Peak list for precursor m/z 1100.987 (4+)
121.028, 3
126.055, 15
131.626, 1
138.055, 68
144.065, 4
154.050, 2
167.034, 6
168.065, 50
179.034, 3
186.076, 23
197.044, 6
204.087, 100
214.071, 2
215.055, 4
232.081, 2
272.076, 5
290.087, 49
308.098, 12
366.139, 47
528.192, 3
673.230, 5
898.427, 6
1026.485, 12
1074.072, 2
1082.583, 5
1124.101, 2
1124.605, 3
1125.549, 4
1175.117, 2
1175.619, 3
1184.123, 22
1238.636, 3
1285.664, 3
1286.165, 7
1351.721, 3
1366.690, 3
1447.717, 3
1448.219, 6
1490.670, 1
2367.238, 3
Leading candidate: VN[Glycan:HexNAc4Hex5NeuGc2]GTLTQVLLVGAPTHDDVSK (fairly confident)
Modified residues: an N-glycan of composition HexNAc4Hex5NeuGc2 on N2; Share of listed intensity explained: 87%; Bonds covered: 5 of 20; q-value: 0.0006; Source protein: Phosphatidylinositol-glycan-specific phospholipase D (Gpld1, O70362); Organism: Mus musculus; Neutral mass: 4399.919 Da; Order not shown by the fragments: V1-V8, G12-A13, P14-K21
Interpreted peaks: 204.087 = ox HexNAc; 138.055 = ox HexNAc fragment; 168.065 = ox HexNAc-2H2O; 290.087 = ox NeuGc-H2O; 366.139 = ox HexHexNAc; 186.076 = ox HexNAc-H2O; 1184.123 = Y1++; 308.098 = ox NeuGc; 1026.485 = y10; 1286.165 = Y2++ isotope; 898.427 = y8; 1448.219 = Y4++ isotope; 1082.583 = Y0++; 144.065 = ox HexNAc fragment; 1125.549 = y11; 1285.664 = Y2++; 528.192 = ox Hex2HexNAc; 1238.636 = y12; 1366.690 = Y3++; 1447.717 = Y4++; 1351.721 = y13; 2367.238 = Y1

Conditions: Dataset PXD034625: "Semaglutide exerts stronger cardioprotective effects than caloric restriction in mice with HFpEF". The analysed material came from Mus musculus. Recorded for this sample: material: blood plasma. For digestion, trypsin was used. Fragmentation method: HCD.